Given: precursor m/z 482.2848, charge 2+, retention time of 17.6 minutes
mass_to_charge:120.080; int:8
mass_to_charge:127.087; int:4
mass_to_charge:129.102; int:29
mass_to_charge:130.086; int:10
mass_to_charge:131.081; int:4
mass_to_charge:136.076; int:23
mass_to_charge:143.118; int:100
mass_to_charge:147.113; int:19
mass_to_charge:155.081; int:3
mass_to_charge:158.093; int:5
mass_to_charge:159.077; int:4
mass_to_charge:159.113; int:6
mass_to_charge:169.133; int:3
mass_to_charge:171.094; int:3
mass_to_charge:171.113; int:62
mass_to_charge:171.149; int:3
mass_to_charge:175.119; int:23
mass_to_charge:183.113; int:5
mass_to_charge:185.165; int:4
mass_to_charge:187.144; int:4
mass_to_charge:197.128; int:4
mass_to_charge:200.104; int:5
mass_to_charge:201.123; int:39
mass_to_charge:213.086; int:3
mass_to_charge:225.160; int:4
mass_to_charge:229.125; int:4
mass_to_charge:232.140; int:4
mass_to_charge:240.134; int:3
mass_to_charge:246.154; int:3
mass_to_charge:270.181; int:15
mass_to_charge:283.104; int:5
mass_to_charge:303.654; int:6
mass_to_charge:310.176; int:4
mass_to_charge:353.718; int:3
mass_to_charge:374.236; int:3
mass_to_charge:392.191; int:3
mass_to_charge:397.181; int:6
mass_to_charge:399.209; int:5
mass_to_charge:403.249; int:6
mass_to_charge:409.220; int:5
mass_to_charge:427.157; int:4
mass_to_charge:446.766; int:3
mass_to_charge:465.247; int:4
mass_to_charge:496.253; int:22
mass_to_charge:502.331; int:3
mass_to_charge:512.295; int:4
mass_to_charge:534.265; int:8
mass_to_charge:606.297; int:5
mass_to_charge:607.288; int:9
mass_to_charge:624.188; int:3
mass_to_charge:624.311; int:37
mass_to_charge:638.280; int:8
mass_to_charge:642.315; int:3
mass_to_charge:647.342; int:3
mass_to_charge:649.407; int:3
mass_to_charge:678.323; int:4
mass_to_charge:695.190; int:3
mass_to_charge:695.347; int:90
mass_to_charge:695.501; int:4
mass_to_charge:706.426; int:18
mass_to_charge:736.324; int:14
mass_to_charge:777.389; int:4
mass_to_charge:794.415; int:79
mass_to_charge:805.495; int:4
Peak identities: 147.113 [y1+] | 374.236 [y4+] | 502.331 [y5+] | 649.407 [y6+] | 706.426 [y7+] | 353.718 [y7++] | 805.495 [y8+] | 403.249 [y8++] | 446.766 [y9++] | 159.077 [b2+] | 129.102 [y1-H2O+] | 130.086 [y1-NH3+] | 240.134 [b3-H2O+] | 131.081 [a2+] | 120.080 [immonium F]
Top hit: ASVGFKAGVK
Estimated probability: 90%
Molecular formula: C44H74N12O12
Theoretical neutral mass: 962.5549 Da
Intensity explained: 15%
Bond coverage: 7 of 9
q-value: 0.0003
Another precursor seems to contribute: AVVAQSYAR (2+), giving 171.113 [b2+] | 175.119 [y1+] | 246.154 [y2+] | 270.181 [b3+] | 409.220 [y3+] | 496.253 [y4+] | 624.311 [y5+] | 695.347 [y6+] | 794.415 [y7+]

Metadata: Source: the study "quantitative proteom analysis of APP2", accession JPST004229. Derived from Arabidopsis thaliana. The study examines how Rubisco large subunit (RbcL) in Arabidopsis is processed at its N-terminus by chloroplast aminopeptidases (MetAP1C, AMPP2) and the acetyltransferase GNAT7. It asks how disrupting this pathway affects Rubisco assembly, stimulation and stability. This dataset is a quantitative proteome analysis related to AMPP2. Protease for the digest: trypsin. The instrument was Orbitrap Exploris 480, and the fragmentation method was HCD.